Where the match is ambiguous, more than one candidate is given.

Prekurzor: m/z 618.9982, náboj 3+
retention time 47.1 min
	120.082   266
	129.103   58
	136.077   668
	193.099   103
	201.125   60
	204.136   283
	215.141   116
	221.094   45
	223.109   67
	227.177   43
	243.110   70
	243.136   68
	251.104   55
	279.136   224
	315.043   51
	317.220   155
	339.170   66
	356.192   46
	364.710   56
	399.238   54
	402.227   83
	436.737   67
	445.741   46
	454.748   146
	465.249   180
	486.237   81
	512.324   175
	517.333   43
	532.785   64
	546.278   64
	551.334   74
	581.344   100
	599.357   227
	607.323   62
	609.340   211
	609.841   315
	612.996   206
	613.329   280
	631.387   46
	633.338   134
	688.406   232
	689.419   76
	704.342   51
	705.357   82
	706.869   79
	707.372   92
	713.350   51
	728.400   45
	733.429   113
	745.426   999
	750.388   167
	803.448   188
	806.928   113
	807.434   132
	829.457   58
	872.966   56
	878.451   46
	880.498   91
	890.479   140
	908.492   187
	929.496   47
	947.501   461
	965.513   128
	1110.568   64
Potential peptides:
- REIISFGSGYGGNSLLGK: almost certain, 99%
Mass error: +5.0 ppm
Order not shown by the fragments: R1-I3, F6-G7, G17-K18
Peak identities:
y2 +GK 204.136
y3 +L 317.220
y5 +SL 517.333
y6 +N 631.387
y7 +G 688.406
y8 +G 745.426
y9 +Y 908.492
y9 2+ 454.748
y10 +G 965.513
b3 +REI 399.238
b4 +I 512.324
b5 +S 599.357
b7 +FG 803.448
b7 2+ 402.227
b8 +S 890.479
b8 2+ 445.741
b9 +G 947.501
b10 +Y 1110.568
b14 2+ 713.350
y1-H2O 129.103
y8-NH3 728.400
y12-H2O 2+ 546.278
b5-H2O 581.344
b6-H2O 2+ 364.710
b8-H2O 2+ 436.737
b9-H2O 929.496
b9-H2O 2+ 465.249
b14-H2O 2+ 704.342
parent-H2O 3+ 612.996
parent-NH3 3+ 613.329
internal-GY-CO 193.099
internal-IS 201.125
internal-EI-CO 215.141
internal-GY 221.094
internal-II 227.177
internal-EI 243.136
F immonium 120.082
Y immonium 136.077

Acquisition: Source organism: Homo sapiens. The digest was prepared with trypsin. Fragment ions were generated by HCD.